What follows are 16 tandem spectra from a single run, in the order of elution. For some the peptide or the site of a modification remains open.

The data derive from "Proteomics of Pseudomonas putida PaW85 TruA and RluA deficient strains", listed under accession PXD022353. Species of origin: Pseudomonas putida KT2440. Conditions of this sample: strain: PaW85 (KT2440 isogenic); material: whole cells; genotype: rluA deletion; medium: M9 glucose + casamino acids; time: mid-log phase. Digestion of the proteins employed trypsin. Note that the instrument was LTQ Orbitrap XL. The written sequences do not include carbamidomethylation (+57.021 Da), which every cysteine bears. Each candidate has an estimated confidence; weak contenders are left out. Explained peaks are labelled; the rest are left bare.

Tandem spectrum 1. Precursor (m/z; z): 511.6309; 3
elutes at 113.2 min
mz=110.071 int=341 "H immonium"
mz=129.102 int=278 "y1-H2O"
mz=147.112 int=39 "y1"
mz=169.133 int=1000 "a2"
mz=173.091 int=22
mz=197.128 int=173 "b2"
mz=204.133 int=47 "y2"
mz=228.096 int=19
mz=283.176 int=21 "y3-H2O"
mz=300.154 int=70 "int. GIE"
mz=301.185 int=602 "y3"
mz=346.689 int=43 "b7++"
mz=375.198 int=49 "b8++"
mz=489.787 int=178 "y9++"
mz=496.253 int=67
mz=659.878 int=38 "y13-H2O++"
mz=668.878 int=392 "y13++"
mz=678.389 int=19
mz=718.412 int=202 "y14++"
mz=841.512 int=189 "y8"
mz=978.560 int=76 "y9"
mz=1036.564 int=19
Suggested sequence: PVGSTIHGIELKPGK, 0.99
Mass error: -0.9 ppm
Protein match: Large ribosomal subunit protein uL2 (rplB, Q88QN2)
Neutral mass: 1531.871 Da

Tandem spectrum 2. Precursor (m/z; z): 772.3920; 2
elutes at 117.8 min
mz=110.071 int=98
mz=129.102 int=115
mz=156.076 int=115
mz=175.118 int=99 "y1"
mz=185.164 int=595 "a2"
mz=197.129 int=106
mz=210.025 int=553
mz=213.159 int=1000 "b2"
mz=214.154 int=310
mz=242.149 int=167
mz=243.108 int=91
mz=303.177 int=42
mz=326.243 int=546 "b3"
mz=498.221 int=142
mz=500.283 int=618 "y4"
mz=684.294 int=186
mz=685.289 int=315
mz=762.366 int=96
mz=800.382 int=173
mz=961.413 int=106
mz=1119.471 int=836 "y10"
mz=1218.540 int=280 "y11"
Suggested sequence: VILVGTCGQ[Deamidated]DPEVR, 0.65; or something else, 0.35
Neutral mass: 1542.769 Da

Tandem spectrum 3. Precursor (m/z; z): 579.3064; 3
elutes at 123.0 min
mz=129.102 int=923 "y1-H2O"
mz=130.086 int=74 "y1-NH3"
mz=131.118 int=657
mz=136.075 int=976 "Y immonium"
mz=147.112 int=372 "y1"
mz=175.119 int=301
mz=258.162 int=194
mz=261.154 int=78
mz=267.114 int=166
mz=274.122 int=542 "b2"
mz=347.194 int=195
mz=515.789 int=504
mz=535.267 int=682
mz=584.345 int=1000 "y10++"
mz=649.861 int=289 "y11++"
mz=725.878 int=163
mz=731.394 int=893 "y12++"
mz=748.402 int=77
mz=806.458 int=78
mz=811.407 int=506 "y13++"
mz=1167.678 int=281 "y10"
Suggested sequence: LCYMPLLRNPDKSK as its M+1 isotope, 0.90
Protein match: Glutamate--tRNA ligase (gltX, Q88LF6)
Neutral mass: 1734.897 Da (M+1 peak)

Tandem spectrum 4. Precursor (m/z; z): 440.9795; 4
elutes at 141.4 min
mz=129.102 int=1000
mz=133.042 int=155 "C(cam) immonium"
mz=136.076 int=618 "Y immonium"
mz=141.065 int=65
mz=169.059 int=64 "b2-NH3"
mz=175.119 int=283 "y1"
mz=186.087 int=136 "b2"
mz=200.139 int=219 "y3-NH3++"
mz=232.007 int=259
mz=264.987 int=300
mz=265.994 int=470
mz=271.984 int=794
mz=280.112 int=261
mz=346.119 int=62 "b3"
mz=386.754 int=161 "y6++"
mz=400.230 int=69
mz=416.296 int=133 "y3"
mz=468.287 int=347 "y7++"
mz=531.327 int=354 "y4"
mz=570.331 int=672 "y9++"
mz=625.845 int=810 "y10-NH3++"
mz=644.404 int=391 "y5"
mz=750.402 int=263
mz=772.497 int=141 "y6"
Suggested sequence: ANCFQGFYKLDKLR as its M+1 isotope, 0.99
Protein match: ADP-ribose pyrophosphatase (nudF, Q88DA8)
Neutral mass: 1759.889 Da (M+1 peak)

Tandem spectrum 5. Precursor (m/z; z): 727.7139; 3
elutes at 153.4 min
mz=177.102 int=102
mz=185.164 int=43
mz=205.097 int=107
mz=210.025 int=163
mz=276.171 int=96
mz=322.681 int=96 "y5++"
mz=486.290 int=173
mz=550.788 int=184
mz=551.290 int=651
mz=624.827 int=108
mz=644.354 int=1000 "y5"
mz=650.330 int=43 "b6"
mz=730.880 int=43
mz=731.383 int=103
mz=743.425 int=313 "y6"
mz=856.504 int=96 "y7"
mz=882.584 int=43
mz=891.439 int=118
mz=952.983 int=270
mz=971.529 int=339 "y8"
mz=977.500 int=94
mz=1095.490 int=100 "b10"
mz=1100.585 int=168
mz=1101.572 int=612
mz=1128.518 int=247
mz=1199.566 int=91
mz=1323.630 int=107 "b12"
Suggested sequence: HVVGEQTSEQLDIVPMQIR as its M+2 isotope, 0.90
Neutral mass: 2180.120 Da (M+2 peak)

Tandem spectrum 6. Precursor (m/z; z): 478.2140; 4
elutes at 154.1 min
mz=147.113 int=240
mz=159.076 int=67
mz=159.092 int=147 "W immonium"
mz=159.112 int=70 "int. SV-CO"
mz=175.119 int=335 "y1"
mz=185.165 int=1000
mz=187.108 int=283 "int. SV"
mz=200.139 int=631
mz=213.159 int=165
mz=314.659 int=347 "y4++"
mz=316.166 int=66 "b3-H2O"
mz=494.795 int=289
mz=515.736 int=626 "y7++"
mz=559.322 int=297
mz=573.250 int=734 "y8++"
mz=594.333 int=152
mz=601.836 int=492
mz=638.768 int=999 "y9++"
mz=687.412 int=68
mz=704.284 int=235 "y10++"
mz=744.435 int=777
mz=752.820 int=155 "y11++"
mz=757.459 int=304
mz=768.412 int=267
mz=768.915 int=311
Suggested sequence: FSVAPMMDWTDRHCR as its M+1 isotope, 0.99
Protein match: tRNA-dihydrouridine(20/20a) synthase (dusA, Q88KX0)
Neutral mass: 1908.827 Da (M+1 peak)

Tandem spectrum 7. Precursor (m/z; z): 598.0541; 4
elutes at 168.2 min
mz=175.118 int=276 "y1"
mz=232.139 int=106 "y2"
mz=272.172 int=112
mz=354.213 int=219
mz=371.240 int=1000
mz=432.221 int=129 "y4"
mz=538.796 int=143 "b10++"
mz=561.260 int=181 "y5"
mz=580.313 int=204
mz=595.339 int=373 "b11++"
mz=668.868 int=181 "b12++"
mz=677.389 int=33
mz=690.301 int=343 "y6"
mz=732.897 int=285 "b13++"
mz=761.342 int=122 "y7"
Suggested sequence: VVSAHRTPDLLFQYAEEAEGR as its M+1 isotope, 0.99
Protein match: N5-carboxyaminoimidazole ribonucleotide mutase (purE, Q88C47)
Neutral mass: 2388.187 Da (M+1 peak)

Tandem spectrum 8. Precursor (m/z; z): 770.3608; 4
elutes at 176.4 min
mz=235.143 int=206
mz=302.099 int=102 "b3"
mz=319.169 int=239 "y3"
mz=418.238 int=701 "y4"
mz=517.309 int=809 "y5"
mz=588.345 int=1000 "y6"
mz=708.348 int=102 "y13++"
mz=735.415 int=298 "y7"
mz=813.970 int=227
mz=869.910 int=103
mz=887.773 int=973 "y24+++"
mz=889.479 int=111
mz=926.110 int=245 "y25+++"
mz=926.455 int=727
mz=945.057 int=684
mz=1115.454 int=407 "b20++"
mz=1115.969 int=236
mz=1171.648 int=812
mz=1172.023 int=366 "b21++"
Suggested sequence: DGEDPAQVDVRDEHVHDADELFAVVSGR as its M+1 isotope, 0.90
Protein match: Oxidase (PP_1832, Q88LU5)
Neutral mass: 3077.414 Da (M+1 peak)

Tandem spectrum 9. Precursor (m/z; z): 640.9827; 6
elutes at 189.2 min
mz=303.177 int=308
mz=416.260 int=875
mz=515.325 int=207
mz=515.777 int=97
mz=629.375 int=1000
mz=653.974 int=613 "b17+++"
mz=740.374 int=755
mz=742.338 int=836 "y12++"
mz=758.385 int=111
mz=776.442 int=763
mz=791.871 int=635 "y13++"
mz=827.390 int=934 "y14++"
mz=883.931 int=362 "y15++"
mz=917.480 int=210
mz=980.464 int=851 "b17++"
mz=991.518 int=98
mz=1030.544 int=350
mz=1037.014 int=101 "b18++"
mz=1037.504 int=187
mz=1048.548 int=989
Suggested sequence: VKAQDRDGKPFELECEGLLAVCVQHEFDHLNGK as its M+2 isotope, 0.55; or something else, 0.45
Neutral mass: 3839.853 Da (M+2 peak)

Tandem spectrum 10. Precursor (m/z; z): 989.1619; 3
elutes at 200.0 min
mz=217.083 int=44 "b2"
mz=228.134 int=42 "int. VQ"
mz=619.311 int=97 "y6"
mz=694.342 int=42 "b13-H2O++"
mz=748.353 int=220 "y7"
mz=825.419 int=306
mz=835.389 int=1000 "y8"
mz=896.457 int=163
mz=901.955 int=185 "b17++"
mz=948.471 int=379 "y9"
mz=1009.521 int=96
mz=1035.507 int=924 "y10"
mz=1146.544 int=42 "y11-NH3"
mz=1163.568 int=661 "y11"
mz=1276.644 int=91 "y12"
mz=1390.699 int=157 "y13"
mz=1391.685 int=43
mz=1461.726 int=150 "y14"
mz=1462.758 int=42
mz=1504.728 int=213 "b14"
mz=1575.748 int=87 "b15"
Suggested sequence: SQ[Deamidated]LGAVQNRFDSTVANLQSISENSTAAR, 0.70; or SQLGAVQN[Deamidated]RFDSTVANLQSISENSTAAR, 0.10; or something else, 0.20
The peaks do not settle the modification site.
Neutral mass: 2964.464 Da

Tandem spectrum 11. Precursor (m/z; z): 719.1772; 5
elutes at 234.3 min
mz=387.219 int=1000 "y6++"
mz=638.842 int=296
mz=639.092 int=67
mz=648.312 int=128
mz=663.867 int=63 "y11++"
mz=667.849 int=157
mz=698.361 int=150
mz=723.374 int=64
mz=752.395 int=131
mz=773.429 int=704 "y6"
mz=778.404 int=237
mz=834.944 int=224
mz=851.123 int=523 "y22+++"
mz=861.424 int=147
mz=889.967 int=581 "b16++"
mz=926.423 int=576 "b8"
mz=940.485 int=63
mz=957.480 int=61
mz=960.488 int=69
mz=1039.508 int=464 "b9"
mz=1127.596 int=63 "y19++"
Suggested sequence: KFTDETFGLPTVTDILQELDKPGRDPRPEFK as its M+2 isotope, 0.60; or something else, 0.40
Neutral mass: 3590.850 Da (M+2 peak)

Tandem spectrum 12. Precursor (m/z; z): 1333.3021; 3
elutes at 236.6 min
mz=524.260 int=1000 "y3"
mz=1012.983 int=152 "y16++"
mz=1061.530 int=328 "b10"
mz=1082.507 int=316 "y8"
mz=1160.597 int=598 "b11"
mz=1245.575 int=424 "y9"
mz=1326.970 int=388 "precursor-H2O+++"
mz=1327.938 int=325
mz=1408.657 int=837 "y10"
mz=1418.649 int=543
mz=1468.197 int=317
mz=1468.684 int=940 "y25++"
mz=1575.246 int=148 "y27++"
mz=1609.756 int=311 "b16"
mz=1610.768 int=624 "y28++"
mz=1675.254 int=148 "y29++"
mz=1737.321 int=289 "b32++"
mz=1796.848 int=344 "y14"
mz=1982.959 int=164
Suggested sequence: DSFGLKEANVVGGTYAFTDN[Deamidated]LSTSLYYSKVEDYWR as its M+1 isotope, 0.85; or DSFGLKEANVVGGTYAFTDNLSTSLYYSKVEDYWR as its M+2 isotope, 0.05
Deamidation and a 13C precursor both add about 1 Da.
Protein match: Basic-amino-acid specific porin OprD (oprD, Q88NK1)
Neutral mass: 3996.884 Da (M+1 peak)

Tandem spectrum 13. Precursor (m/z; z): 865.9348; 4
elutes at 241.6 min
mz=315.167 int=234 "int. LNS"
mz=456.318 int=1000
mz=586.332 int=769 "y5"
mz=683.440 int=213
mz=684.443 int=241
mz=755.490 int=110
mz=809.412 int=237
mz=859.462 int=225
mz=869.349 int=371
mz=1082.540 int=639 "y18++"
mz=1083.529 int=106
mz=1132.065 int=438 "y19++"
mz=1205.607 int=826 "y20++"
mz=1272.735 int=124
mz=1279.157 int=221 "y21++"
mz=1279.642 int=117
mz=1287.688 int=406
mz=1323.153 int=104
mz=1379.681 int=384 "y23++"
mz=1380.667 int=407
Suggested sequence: AALNSMINSFFVEQQRPDLCVLAMHPGWVK as its M+2 isotope, 0.55; or something else, 0.45
Neutral mass: 3459.710 Da (M+2 peak)

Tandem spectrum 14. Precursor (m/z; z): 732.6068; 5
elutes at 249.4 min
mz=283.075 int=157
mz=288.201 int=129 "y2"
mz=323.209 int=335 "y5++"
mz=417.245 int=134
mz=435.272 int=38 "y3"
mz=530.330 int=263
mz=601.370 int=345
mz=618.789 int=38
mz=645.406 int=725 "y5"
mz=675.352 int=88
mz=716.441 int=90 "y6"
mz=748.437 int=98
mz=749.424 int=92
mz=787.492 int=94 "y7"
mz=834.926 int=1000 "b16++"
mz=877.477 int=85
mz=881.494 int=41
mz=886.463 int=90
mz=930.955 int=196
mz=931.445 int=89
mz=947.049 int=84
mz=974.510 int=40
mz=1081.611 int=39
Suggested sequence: AGIFRPGKPALCGDLDPPGPLLDKAAELAAPLFLR as its M+2 isotope, 0.60; or something else, 0.40
Neutral mass: 3657.998 Da (M+2 peak)

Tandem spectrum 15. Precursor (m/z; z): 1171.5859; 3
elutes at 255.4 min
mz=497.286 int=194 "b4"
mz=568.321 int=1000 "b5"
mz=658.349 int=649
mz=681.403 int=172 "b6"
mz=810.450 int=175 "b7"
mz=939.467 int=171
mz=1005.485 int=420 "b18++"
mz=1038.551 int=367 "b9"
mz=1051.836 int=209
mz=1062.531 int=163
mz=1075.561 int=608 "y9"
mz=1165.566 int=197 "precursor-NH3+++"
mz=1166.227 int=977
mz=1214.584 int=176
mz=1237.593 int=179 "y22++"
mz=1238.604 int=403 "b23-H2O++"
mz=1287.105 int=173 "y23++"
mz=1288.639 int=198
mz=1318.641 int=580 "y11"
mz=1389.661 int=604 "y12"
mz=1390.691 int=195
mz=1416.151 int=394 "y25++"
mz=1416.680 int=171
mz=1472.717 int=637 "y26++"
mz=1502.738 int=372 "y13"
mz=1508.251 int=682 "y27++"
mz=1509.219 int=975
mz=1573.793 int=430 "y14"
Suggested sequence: VLFHALEEVGYSEQHAQALANEGFEVFLHAR as its M+1 isotope, 0.90
Protein match: (S)-2-haloacid dehalogenase (had, Q88CF0)
Neutral mass: 3511.736 Da (M+1 peak)

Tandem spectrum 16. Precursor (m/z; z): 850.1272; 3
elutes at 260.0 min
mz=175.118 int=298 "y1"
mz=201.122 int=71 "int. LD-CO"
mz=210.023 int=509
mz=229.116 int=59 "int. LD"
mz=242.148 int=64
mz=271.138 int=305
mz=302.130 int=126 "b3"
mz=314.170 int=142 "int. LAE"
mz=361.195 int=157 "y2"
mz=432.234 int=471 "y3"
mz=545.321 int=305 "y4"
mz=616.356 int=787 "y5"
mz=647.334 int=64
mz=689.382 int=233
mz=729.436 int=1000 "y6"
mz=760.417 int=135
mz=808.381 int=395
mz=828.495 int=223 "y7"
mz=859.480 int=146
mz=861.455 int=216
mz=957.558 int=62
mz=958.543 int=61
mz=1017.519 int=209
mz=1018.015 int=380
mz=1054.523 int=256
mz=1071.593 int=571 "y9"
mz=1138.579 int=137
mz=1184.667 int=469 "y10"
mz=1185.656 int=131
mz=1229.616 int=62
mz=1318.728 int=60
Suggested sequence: VSDYLTWLAEAILDQVLALAWR as its M+2 isotope, 0.90
Protein match: Bifunctional glutamine synthetase adenylyltransferase/adenylyl-removing enzyme (glnE, Q88QZ4)
Neutral mass: 2547.360 Da (M+2 peak)